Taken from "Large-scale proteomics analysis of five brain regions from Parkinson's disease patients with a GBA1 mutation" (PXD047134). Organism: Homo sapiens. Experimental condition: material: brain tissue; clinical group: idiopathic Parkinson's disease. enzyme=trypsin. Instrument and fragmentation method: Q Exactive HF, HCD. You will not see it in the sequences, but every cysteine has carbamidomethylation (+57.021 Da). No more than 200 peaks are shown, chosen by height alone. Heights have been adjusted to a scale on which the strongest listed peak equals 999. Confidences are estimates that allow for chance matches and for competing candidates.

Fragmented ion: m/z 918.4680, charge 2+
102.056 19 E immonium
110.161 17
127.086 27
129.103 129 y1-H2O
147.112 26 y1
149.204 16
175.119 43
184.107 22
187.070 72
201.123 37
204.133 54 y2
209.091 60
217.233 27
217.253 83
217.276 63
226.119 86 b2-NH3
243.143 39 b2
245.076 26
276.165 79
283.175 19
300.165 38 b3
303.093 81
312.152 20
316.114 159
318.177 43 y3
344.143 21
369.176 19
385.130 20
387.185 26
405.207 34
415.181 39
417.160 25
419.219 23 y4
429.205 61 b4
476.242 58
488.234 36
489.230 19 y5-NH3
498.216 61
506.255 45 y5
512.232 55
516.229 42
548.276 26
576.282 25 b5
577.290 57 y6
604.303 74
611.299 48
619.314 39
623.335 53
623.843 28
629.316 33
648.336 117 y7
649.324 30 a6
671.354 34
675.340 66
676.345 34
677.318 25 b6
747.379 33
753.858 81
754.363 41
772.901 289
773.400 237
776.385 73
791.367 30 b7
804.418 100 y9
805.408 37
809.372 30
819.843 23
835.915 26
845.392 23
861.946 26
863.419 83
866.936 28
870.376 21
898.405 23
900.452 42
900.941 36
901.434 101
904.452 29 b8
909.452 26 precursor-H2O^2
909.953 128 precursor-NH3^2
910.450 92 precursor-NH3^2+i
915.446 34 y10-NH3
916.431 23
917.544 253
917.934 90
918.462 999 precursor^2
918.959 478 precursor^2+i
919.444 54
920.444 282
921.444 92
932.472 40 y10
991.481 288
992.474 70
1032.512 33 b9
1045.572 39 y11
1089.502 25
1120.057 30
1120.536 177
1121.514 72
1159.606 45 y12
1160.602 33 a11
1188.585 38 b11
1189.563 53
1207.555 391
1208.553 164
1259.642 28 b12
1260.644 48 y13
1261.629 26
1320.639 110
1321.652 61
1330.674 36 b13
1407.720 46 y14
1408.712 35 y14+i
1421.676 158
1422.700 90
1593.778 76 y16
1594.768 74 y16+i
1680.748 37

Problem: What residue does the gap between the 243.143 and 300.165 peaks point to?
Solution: The peaks are 57.022 apart, matching glycine (G) with residue mass 57.021.

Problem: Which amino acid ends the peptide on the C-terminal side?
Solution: Lysine (K).

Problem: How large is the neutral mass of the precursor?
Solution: The calculation (m/z − 1.00728) × 2 returns 1834.921 Da.

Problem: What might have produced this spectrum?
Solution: NKGEFTNLQGVAASTNGK
Probability: 0.99

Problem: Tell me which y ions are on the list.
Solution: y1, y2, y3, y4, y5, y6, y7, y9, y10, y11, y12, y13, y14 and y16.

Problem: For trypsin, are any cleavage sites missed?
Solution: 1; cleavage was missed after K2.

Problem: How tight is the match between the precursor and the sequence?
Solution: The mass error is +2.2 ppm, as the calculated m/z is 918.4659.